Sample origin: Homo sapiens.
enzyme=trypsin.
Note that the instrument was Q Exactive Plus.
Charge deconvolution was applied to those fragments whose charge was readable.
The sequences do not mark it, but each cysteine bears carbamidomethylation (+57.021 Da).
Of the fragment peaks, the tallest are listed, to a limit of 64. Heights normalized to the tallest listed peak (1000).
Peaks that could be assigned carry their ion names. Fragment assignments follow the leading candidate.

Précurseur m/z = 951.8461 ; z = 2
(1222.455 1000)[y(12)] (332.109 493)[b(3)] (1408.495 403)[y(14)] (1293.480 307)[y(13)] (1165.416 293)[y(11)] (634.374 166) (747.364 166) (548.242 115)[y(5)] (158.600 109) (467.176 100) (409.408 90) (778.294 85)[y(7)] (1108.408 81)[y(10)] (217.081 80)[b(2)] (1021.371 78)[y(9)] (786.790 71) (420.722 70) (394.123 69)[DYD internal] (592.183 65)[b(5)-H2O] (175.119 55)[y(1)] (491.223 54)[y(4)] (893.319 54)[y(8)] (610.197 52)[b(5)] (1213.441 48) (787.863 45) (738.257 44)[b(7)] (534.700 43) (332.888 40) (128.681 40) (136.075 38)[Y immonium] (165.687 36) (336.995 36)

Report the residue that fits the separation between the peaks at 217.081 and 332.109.
The interval measures 115.028 and matches aspartate (D), residue mass 115.027.

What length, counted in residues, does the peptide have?
It has 18 residues.

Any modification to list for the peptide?
None.

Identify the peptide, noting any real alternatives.
SEDYDAGGSQDDDGSNDR (99%)

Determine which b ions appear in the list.
b2, b3, b5 and b7.

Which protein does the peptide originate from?
BTB/POZ domain-containing protein 8 (BTBD8, Q5XKL5), residues 1266 to 1283.

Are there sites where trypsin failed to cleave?
Zero.

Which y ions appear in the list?
y1, y4, y5, y7, y8, y9, y10, y11, y12, y13 and y14.